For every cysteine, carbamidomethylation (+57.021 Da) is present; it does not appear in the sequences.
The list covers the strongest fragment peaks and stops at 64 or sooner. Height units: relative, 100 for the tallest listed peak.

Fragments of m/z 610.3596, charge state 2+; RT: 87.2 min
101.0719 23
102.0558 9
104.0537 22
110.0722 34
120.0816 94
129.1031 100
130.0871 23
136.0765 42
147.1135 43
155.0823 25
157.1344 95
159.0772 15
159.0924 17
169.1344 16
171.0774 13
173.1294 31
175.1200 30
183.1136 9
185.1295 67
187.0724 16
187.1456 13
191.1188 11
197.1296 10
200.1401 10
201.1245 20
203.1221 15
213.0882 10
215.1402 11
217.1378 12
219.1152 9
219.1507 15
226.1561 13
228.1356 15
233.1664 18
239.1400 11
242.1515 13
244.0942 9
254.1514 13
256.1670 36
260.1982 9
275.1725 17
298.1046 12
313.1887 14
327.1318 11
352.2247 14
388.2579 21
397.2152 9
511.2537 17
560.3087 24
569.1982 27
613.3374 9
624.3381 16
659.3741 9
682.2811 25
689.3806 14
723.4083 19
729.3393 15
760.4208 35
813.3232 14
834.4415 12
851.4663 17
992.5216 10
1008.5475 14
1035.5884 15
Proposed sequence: AIALQVINSYK
Conf.: 99%
Elemental formula: C56H94N14O16 | Cleavages seen: 7 of 10 | From protein: Derlin (CAALFM_CR10810CA, A0A1D8PUC4) | Location: 68-78 | Protein's organism: Candida albicans | Observed mass: 1218.705 Da | Residues whose order the peaks leave open: A1-I2, N8-Y10
Ions assigned:
101.0719 23 imm. Q
102.0558 9 ?
104.0537 22 ?
110.0722 34 ?
120.0816 94 ?
129.1031 100 y1-H2O
130.0871 23 y1-NH3
136.0765 42 imm. Y
147.1135 43 y1
155.0823 25 ?
157.1344 95 a2
159.0772 15 ?
159.0924 17 ?
169.1344 16 ?
171.0774 13 ?
173.1294 31 ?
175.1200 30 ?
183.1136 9 ?
185.1295 67 b2
187.0724 16 ?
187.1456 13 ?
191.1188 11 ?
197.1296 10 ?
200.1401 10 ?
201.1245 20 ?
203.1221 15 ?
213.0882 10 ?
215.1402 11 ?
217.1378 12 ?
219.1152 9 ?
219.1507 15 ?
226.1561 13 ?
228.1356 15 ?
233.1664 18 ?
239.1400 11 ?
242.1515 13 ?
244.0942 9 ?
254.1514 13 ?
256.1670 36 b3
260.1982 9 ?
275.1725 17 ?
298.1046 12 ?
313.1887 14 internal ALQ
327.1318 11 ?
352.2247 14 ?
388.2579 21 ?
397.2152 9 ?
511.2537 17 y4
560.3087 24 ?
569.1982 27 ?
613.3374 9 ?
624.3381 16 y5
659.3741 9 ?
682.2811 25 ?
689.3806 14 ?
723.4083 19 y6
729.3393 15 ?
760.4208 35 ?
813.3232 14 ?
834.4415 12 y7-NH3
851.4663 17 y7
992.5216 10 ?
1008.5475 14 ?
1035.5884 15 y9
Likely interfering peptide: DSNHDLMPGVTVGDIGAK, 3+, precursor 609.30. Ions: y3 275.1725, y4 388.2579, y6 560.3087, b5 569.1982, y7 659.3741, b6 682.2811, y8 760.4208, b7 813.3232

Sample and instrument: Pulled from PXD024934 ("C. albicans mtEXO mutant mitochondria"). The biological source of the sample is Candida albicans. The sample: material: isolated mitochondria; extract: FASP trypsin digest. Enzyme: trypsin. Instrument used: LTQ Orbitrap Elite. Fragmentation used: HCD.